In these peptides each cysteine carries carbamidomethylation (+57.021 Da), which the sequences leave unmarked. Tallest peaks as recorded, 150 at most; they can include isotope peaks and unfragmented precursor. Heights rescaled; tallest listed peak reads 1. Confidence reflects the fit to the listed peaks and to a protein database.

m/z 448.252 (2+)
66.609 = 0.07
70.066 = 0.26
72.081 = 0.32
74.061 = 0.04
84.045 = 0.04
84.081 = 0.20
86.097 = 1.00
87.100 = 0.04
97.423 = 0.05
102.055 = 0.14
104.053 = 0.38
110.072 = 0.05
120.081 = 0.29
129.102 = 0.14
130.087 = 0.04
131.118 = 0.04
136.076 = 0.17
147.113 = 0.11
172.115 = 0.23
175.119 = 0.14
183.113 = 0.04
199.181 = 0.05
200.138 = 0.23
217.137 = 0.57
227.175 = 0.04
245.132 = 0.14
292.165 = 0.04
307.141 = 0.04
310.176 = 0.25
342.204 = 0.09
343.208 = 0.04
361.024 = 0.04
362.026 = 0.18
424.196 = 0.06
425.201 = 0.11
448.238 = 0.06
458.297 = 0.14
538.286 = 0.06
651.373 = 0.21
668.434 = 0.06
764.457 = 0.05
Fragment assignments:
* 147.113 = y1 +K
* 310.176 = y2 +Y
* 425.201 = y3 +D
* 538.286 = y4 +I
* 651.373 = y5 +L
* 764.457 = y6 +L
* 245.132 = b2 +ML
* 129.102 = y1-H2O
* 130.087 = y1-NH3
* 292.165 = y2-H2O
* 217.137 = a2
* 199.181 = int. LL-CO
* 227.175 = int. LL
* 342.204 = int. LID
* 84.081 = immonium K-NH3
* 86.097 = immonium L/I
* 104.053 = immonium M
* 136.076 = immonium Y
* 87.100 = immonium L/I isotope
* 343.208 = int. LID isotope
Assignment: MLLIDYK (secure, 99%)
PTMs: none
Elemental formula: C42H70N8O11S
Calculated monoisotopic mass: 894.4885 Da
Share of listed intensity explained: 60%
Backbone bonds with an ion: 6 of 6
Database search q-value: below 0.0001
Source protein: Plexin-A4 (Plxna4, Q80UG2)
Organism: Mus musculus
Stretches of unproven order: none

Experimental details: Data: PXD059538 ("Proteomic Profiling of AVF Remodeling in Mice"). The sample is from Mus musculus. Conditions of this sample: material: inferior vena cava tissue; time: postoperative day 7. Proteolytic enzyme: trypsin. Recorded on Q Exactive HF.